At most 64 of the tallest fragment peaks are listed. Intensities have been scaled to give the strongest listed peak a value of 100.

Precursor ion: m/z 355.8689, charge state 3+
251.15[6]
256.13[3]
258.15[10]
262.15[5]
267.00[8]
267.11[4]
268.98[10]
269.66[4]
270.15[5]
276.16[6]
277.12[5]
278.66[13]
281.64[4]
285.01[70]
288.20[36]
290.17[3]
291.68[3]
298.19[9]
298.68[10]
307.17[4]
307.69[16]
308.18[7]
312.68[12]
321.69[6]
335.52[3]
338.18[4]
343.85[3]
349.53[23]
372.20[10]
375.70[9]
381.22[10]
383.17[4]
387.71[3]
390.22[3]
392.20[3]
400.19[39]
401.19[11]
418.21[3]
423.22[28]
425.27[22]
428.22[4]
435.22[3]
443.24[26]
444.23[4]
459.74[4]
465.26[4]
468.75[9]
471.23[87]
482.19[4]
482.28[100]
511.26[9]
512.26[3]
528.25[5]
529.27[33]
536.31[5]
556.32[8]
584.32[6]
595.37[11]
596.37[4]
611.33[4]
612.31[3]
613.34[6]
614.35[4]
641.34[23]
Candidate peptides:
* GRGEALGHLR - 0.99
Calculated monoisotopic mass: 1064.5839 Da; Share of listed intensity explained: 47%; Backbone bonds with an ion: 5 of 9; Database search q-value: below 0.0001; Protein match: Polyketide synthase type I (MXAN_4526, Q1D3S9); Neutral mass: 1064.585 Da; Order not fixed by the main ion series: G1-E4, L9-R10
Explained peaks: 288.20: y2, 298.19: y5(2+), 383.17: b4-NH3, 400.19: b4, 425.27: y3, 443.24: a5, 465.26: y4-NH3, 471.23: b5, 482.28: y4, 556.32: a6, 584.32: b6, 595.37: y5, 613.34: a7, 641.34: b7

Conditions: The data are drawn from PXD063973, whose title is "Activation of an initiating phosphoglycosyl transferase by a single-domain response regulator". organism=Myxococcus xanthus DK 1622. Sample details: strain: DK1622 background; material: cells. Proteins were subjected to digestion with trypsin. The measurements used Orbitrap Exploris 480 as the mass spectrometer and HCD for fragmentation.